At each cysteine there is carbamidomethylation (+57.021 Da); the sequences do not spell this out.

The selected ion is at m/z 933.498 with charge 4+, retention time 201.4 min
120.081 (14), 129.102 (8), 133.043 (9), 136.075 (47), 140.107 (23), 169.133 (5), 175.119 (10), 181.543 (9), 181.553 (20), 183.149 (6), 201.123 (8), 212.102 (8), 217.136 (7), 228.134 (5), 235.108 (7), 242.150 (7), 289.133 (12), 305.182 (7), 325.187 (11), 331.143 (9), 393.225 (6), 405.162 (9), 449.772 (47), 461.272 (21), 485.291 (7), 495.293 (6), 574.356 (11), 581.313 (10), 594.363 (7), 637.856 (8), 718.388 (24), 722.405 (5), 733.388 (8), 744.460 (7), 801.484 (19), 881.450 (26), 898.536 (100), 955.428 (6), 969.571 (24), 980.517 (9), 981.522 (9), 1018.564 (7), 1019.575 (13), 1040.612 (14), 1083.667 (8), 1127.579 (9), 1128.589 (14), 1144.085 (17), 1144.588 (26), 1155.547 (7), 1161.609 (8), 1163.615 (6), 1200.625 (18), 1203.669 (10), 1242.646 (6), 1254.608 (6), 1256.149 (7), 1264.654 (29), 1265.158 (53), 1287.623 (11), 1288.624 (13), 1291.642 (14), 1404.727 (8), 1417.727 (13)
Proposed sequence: LMCKPIFSK[Propionyl]IVSLFAEHNDLQYAAPGGLIGVGTK
ID confidence: 25%
Lower-ranked matches: LMCK[Propionyl]PIFSKIVSLFAEHNDLQYAAPGGLIGVGTK (confidence 10%)
The doubt is over which residue is modified.
Neutral mass: 3729.963 Da
Identified fragments, assuming the first:
mz,ion
120.081,immonium F
129.102,y1-H2O
133.043,immonium C(cam)
136.075,immonium Y
201.123,int(SL)
212.102,int(PGG)
217.136,a2
228.134,int(GGL)
235.108,int(FS)
242.150,int(LQ)
289.133,int(CK)
305.182,y3
325.187,int(PGGL)
405.162,b3
449.772,y10^2
461.272,y5
485.291,y11^2
495.293,int(PGGLIG)
574.356,y6
581.313,b9^2
637.856,b10^2
744.460,y8
801.484,y9
898.536,y10
969.571,y11
1040.612,y12
1127.579,y22-NH3^2
1144.085,b19^2
1144.588,b9-NH3
1161.609,b9
1200.625,b20^2
1203.669,y13
1256.149,b21-NH3^2
1264.654,b21^2
1265.158,b21^2 isotope

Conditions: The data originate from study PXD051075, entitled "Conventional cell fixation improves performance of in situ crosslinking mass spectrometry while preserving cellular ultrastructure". Species in the dataset: Escherichia coli and Homo sapiens. Recorded for this sample: strain: A549; material: cells; treatment: 4% formaldehyde fixation; dose: 1 mM labeling reagent; time: 30 min labeling; medium: Ham's F-12K with 10% FBS. Enzymatic digestion was performed using trypsin. Instrument: Orbitrap Eclipse; fragmentation: HCD.